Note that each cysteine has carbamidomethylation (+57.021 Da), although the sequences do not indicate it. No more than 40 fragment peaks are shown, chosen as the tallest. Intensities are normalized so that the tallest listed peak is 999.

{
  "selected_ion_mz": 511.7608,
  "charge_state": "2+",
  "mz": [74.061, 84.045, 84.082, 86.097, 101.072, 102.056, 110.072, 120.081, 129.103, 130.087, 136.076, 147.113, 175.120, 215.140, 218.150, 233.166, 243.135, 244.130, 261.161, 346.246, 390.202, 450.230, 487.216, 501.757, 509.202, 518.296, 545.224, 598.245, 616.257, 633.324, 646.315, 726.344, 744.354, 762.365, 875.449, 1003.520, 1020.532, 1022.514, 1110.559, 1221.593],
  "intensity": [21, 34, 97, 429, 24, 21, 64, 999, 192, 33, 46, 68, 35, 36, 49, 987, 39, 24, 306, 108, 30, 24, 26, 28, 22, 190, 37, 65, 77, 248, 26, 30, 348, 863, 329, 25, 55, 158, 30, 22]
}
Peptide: FLEDGDKAK (near certain, 99%)
PTMs: none
Chemical formula: C45H71N11O16
Calculated monoisotopic mass: 1021.5080 Da
Precursor mass error: -1.0 ppm
Share of listed intensity explained: 90%
Cleavages seen: 7 of 8
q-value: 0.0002
Order not fixed by the main ion series: G5-D6
Fragment ions: 84.045 E-H2O immonium, 84.082 K-NH3 immonium, 86.097 L/I immonium, 102.056 E immonium, 120.081 F immonium, 129.103 y1-H2O, 130.087 y1-NH3, 147.113 y1, 215.140 internal LE-CO, 218.150 y2, 233.166 a2, 243.135 internal LE, 244.130 internal DK, 261.161 b2, 346.246 y3, 390.202 b3, 487.216 b4-H2O, 518.296 y5, 633.324 y6, 744.354 y7-H2O, 762.365 y7, 875.449 y8, 1022.514 parent

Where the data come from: Biological source: Enterobacter cloacae. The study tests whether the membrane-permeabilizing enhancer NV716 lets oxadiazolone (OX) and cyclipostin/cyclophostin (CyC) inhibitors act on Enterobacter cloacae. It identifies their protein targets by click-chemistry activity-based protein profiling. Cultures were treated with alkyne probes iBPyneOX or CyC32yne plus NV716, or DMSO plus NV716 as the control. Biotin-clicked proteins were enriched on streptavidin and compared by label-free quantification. Sample details: strain: ATCC 23355; material: cell lysate; extract: streptavidin enrichment of click-labelled proteins. Peptides were produced with trypsin as the protease. Instrument for these spectra: Q Exactive Plus. Fragment peaks have been charge-reduced to 1+ wherever their charge could be determined.